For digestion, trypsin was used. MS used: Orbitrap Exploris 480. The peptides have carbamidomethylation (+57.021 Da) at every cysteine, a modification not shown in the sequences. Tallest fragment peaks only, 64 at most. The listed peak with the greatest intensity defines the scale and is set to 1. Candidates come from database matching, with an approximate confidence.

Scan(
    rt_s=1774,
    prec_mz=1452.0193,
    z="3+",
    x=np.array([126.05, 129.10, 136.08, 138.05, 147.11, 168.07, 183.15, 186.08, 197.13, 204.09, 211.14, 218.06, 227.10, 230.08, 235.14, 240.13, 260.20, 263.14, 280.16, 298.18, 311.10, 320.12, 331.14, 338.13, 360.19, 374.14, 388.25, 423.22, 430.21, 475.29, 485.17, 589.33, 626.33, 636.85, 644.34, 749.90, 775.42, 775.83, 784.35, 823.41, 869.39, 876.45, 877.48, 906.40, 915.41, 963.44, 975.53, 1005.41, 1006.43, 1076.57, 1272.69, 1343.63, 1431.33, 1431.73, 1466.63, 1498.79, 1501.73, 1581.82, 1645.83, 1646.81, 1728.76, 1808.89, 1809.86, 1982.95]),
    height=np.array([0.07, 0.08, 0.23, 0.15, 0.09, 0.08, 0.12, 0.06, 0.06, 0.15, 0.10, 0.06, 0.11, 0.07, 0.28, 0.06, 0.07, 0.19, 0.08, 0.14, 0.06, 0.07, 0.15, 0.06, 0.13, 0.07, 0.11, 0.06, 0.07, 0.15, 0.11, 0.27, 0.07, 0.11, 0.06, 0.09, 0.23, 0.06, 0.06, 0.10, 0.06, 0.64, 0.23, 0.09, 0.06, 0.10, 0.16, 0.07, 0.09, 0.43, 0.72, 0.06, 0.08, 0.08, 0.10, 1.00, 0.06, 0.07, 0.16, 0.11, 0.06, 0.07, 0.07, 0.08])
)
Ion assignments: 147.11 [y1 +K], 260.20 [y2 +L], 388.25 [y4 +GA], 475.29 [y5 +S], 589.33 [y6 +N], 775.42 [y7 +W], 876.45 [y8 +T], 975.53 [y9 +V], 1076.57 [y10 +T], 1272.69 [y12 +PV], 636.85 [y12^2], 1498.79 [y14 +PE], 749.90 [y14^2], 1645.83 [y15 +M[Oxidation]], 823.41 [y15^2], 1808.89 [y16 +Y], 1982.95 [y18 +SS], 263.14 [b2 +VY], 360.19 [b3 +P], 1728.76 [b16], 915.41 [b17^2 +T], 129.10 [y1-H2O], 1581.82 [y15-CH4SO], 906.40 [b17-H2O^2], 235.14 [a2], 183.15 [int(PL-CO)], 197.13 [int(PV)], 211.14 [int(PL)], 218.06 [int(CG)], 227.10 [int(PE)], 280.16 [int(PLS-H2O)], 298.18 [int(PLS)], 311.10 [int(YM[Oxidation])], 320.12 [int(SSY-H2O)], 331.14 [int(LGC)], 338.13 [int(SSY)], 374.14 [int(M[Oxidation]PE)], 423.22 [int(PEPV)], 430.21 [int(GCLV)], 485.17 [int(SSYM[Oxidation])], 136.08 [Y immonium]
Putative peptide: VYPLSSCCGDKSSSTVTLGCLVSSYM[Oxidation]PEPVTVTWNSGALK (fairly high, 90%)
Modified residues: oxidation on M26 | Mass error: +1.1 ppm | Share of listed intensity explained: 78% | Bonds covered: 18 of 39 | Stretches of unproven order: V1-Y2, L4-V16, L18-V22, P27-E28, P29-V30, G37-A38